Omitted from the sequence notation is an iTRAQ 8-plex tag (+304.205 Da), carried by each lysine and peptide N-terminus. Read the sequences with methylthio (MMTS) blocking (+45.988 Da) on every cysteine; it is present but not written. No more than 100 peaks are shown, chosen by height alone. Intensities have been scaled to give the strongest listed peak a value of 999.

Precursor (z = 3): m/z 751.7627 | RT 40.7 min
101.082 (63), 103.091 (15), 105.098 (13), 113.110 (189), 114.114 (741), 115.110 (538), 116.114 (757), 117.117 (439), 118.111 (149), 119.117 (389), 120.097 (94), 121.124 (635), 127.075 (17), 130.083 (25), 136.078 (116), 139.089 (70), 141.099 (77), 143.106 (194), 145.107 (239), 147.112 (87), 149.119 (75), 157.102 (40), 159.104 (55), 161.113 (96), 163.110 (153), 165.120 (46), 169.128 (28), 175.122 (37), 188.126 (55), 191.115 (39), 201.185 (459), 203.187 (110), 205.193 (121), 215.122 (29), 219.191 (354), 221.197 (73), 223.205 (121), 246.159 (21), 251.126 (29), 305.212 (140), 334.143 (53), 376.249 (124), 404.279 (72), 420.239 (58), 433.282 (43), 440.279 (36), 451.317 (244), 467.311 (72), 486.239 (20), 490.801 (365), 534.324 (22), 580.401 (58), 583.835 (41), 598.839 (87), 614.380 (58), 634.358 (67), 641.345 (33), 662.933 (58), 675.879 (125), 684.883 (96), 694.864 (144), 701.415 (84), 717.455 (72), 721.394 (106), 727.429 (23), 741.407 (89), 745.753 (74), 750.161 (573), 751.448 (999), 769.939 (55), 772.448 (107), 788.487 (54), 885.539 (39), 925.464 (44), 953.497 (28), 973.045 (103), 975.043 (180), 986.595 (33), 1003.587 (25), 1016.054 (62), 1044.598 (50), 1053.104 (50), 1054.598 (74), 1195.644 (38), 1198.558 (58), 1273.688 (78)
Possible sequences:
- AKGN(deam)SEATLGTYK - almost certain
Chemical formula: C78[13C]21H165N24[15N]3O31
Calculated mass: 2252.2780 Da
Error: -5.2 ppm
Matched intensity: 43%
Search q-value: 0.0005
Measured neutral mass: 2252.266 Da
Order not shown by the fragments: K2-G3
Explained peaks: 451.317 -> y1, 614.380 -> y2, 772.448 -> y4, 885.539 -> y5, 1273.688 -> y9, 694.864 -> y10^2, 376.249 -> b1, 490.801 -> b4^2, 534.324 -> b5^2, 598.839 -> b6^2, 634.358 -> b7^2, 684.883 -> b8^2, 769.939 -> b10^2, 675.879 -> b8-H2O^2, 745.753 -> p-H2O^3, 136.078 -> immonium Y, 305.212 -> cleaved tag, 113.110 -> tag reporter, 114.114 -> tag reporter, 115.110 -> tag reporter, 116.114 -> tag reporter, 117.117 -> tag reporter, 118.111 -> tag reporter, 119.117 -> tag reporter

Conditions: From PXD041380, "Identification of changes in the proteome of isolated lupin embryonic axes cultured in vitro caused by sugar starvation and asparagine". The study's record names Lupinus albus and Lupinus mutabilis. The study asks how sugar starvation and asparagine feeding change the proteome of lupin embryonic axes, with a focus on lipid breakdown, peroxisomes and autophagy. Embryonic axes of white lupin and Andean lupin were isolated from imbibed seeds and cultured for 96 h in the dark on Heller medium with or without 60 mM sucrose, each with or without 35 mM asparagine. Proteins were compared by multiplexed iTRAQ labelling in three independent experiments. Conditions of this sample: material: embryonic axes; time: 96 h in vitro culture; medium: Heller medium. Proteins were proteolysed with trypsin. MS used: Q Exactive.